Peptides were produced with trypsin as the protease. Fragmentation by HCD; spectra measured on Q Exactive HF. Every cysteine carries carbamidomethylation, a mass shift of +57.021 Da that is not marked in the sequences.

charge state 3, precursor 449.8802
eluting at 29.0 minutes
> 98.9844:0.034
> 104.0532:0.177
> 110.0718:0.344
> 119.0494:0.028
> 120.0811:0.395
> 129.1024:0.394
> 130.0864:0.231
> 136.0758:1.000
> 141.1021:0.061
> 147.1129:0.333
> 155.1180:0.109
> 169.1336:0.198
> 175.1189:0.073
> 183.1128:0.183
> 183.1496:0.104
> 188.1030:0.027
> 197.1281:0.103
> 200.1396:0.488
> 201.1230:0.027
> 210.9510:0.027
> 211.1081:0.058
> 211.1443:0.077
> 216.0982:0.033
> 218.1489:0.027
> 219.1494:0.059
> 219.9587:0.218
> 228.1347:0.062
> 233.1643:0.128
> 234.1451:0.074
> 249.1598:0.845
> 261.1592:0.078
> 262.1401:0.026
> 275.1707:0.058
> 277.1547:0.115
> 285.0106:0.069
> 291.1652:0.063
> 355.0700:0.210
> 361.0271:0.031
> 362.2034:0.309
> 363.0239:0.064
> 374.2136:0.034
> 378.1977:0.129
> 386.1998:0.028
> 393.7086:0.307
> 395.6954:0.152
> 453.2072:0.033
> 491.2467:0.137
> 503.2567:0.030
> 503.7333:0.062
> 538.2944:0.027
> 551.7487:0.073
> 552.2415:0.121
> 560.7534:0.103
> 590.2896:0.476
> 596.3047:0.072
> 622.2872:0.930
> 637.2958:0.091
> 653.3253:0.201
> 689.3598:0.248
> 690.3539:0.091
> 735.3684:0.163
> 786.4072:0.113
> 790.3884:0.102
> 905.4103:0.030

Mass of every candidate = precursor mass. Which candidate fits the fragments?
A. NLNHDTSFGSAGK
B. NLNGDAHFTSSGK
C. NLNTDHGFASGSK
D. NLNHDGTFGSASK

Choose C, NLNTDHGFASGSK.

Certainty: 0.99
Matched peaks:
y1	147.11
y2	234.15
y3	291.17
y4	378.20
y6	596.30
y7	653.33
y8	790.39
y8(2+)	395.70
y9	905.41
y9(2+)	453.21
y10(2+)	503.73
y11(2+)	560.75
b2	228.13
y1-H2O	129.10
y1-NH3	130.09
y11-H2O(2+)	551.75
y11-NH3(2+)	552.24
b2-NH3	211.11
a2	200.14
int(ASG)	216.10
imm H	110.07
imm F	120.08
Further peaks fit a co-eluting peptide: YIMESGAK/2 at m/z 449.72, with y2 218.15, y3 275.17, b2 277.15, y4 362.20, y5 491.25, y6 622.29, y7 735.37